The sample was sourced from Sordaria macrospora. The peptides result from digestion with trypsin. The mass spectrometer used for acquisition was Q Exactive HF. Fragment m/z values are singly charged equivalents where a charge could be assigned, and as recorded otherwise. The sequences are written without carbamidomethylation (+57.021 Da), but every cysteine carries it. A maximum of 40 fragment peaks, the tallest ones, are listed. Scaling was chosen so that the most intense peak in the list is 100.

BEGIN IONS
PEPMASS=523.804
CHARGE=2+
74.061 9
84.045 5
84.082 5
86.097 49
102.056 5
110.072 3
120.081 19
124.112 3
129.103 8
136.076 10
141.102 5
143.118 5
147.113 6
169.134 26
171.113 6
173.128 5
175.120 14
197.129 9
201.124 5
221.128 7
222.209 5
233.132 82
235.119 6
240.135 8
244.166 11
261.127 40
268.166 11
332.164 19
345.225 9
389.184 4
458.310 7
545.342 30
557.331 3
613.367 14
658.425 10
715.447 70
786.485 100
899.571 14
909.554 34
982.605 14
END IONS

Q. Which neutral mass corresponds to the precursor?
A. 1045.593 Da; that is (m/z − 1.00728) times 2.

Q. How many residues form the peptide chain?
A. Residue count: 10.

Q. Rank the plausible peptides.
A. M[Oxidation]LAGLSIGLR
Confidence: 99%

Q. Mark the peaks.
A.
- 786.49: y(8)
- 233.13: a(2)
- 715.45: y(7)
- 86.10: imm(L/I)
- 261.13: b(2)
- 545.34: y(5)
- 332.16: b(3)
- 899.57: y(9)
- 175.12: y(1)
- 268.17: b(3)-CH4SO
- 658.43: y(6)
- 345.23: y(3)
- 197.13: b(2)-CH4SO
- 458.31: y(4)
- 171.11: int. GL
- 143.12: int. GL-CO
- 173.13: int. LS-CO
- 201.12: int. LS
- 389.18: b(4)

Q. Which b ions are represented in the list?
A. b2, b3 and b4.